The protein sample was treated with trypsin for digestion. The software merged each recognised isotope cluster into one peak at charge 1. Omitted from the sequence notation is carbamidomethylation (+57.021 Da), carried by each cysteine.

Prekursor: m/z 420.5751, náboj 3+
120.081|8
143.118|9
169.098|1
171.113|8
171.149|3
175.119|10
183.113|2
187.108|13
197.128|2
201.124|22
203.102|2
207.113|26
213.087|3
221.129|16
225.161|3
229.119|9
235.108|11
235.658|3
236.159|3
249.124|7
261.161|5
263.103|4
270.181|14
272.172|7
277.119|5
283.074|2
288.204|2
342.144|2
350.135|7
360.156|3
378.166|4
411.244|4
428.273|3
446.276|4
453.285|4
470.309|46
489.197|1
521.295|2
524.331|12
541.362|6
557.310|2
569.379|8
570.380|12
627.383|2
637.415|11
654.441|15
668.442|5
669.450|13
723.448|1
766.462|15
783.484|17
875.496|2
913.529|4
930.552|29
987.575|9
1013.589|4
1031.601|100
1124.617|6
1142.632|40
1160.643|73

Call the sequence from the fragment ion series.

A neutral mass of 1258.703 Da follows from the precursor at m/z 420.5751 with charge 3+.

Beginning at water plus a proton (19.018), read the y ions from the C-terminus:
y1 175.119: +156.101 = R
y2 272.172: +97.053 = P
y3 428.273: +156.101 = R
y4 541.362: +113.089 = L/I
y5 654.441: +113.079 = L/I
y6 783.484: +129.043 = E
y7 930.552: +147.068 = F
y8 1031.601: +101.049 = T
y9 1160.643: +129.042 = E
Interval from the last y ion to the full peptide (MH+): 99.07 = V

The peptide that matches is VETFEIIRPR, with a calculated mass of 1258.703 Da. The masses do not tell L from I, so that choice is not read from the ladders.

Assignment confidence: very high, 99%
Peak assignments:
175.119,y(1)
272.172,y(2)
428.273,y(3)
541.362,y(4)
654.441,y(5)
783.484,y(6)
930.552,y(7)
1031.601,y(8)
1160.643,y(9)
229.119,b(2)
411.244,y(3)-NH3
524.331,y(4)-NH3
637.415,y(5)-NH3
766.462,y(6)-NH3
913.529,y(7)-NH3
1013.589,y(8)-H2O
1142.632,y(9)-H2O
201.124,a(2)
221.129,internal TF-CO
249.124,internal TF
277.119,internal FE
360.156,internal ETF-H2O
378.166,internal ETF
120.081,imm. F